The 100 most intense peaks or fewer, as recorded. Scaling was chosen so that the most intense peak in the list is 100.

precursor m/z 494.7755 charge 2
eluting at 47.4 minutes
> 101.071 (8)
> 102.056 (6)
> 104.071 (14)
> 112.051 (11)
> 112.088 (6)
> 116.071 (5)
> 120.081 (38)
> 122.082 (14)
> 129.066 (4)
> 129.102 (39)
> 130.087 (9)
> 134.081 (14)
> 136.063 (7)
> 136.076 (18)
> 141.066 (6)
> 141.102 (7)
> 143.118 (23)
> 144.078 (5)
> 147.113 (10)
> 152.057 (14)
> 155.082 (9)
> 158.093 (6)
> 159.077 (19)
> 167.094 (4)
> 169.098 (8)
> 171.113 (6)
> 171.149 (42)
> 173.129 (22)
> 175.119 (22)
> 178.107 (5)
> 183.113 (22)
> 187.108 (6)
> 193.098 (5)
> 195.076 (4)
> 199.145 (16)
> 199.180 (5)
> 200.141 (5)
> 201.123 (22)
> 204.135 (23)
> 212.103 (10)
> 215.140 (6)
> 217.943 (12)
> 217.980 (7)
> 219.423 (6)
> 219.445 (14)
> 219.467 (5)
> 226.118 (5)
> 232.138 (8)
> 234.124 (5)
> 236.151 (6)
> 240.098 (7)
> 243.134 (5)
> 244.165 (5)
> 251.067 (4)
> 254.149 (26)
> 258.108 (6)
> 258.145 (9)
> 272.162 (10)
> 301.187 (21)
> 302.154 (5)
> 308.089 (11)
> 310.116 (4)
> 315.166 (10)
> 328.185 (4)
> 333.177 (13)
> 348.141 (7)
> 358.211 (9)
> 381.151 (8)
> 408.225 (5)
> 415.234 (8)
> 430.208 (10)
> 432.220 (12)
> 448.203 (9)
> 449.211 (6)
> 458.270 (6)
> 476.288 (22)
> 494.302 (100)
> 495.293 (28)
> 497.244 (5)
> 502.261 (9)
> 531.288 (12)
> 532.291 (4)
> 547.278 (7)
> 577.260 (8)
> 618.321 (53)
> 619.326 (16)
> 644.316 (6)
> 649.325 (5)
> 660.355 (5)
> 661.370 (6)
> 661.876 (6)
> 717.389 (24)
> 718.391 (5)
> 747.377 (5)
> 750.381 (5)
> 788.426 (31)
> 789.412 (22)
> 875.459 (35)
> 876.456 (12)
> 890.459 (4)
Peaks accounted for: 175.119 is y1; 432.220 is y3; 531.288 is y4; 618.321 is y5; 717.389 is y6; 788.426 is y7; 875.459 is y8; 201.123 is b2; 272.162 is b3; 158.093 is y1-17; 183.113 is b2-18; 254.149 is b3-18; 173.129 is a2; 244.165 is a3; 258.145 is internal-SAV; 112.088 is imm. R-17; 532.291 is y4 13C; 619.326 is y5 13C; 718.391 is y6 13C; 876.456 is y8 13C
Likeliest peptide: ISAVSVAE[+57.0215]R (prob. 75%)

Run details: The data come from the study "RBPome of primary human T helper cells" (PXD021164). Source species: Homo sapiens. The sample: material: CD4+ T helper cells (TH0 culture); treatment: UV crosslinking; extract: oligo-dT RNA interactome capture eluate, RNase treated. The protease here was trypsin. MS/MS on Q Exactive HF, fragmentation by HCD.